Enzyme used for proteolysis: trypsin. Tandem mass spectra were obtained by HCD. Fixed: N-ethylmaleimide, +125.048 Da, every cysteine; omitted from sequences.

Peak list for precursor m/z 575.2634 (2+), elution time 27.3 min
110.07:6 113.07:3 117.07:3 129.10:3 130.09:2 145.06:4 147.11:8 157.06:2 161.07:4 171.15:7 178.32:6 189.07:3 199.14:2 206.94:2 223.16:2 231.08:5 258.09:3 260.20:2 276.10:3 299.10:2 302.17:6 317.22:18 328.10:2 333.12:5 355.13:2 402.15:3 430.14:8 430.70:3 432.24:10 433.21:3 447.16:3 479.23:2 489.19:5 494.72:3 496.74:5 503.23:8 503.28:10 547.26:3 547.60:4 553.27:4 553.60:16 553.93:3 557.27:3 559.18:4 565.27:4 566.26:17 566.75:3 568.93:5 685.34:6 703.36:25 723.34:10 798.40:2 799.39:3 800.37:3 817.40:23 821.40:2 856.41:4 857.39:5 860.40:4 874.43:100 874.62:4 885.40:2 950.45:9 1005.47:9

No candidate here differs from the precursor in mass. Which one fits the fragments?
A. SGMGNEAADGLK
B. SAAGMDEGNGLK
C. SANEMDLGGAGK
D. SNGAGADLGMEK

A = SGMGNEAADGLK. Matches among the b and y ions: 14 for A, 3 for B, 1 for C and 1 for D.

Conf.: 0.99
Fragment assignments:
mz,ion
117.07,a2
129.10,y1-H2O
130.09,y1-NH3
145.06,b2
147.11,y1
161.07,int GM-CO
189.07,int GM
258.09,b3-H2O
260.20,y2
276.10,b3
317.22,y3
333.12,b4
430.14,b5-NH3
432.24,y4
447.16,b5
494.72,y10-NH3 2+
503.23,y10 2+
503.28,y5
559.18,b6-NH3
566.26,p-H2O 2+
566.75,p-NH3 2+
685.34,y7-H2O
703.36,y7
799.39,y8-H2O
800.37,y8-NH3
817.40,y8
856.41,y9-H2O
857.39,y9-NH3
874.43,y9
1005.47,y10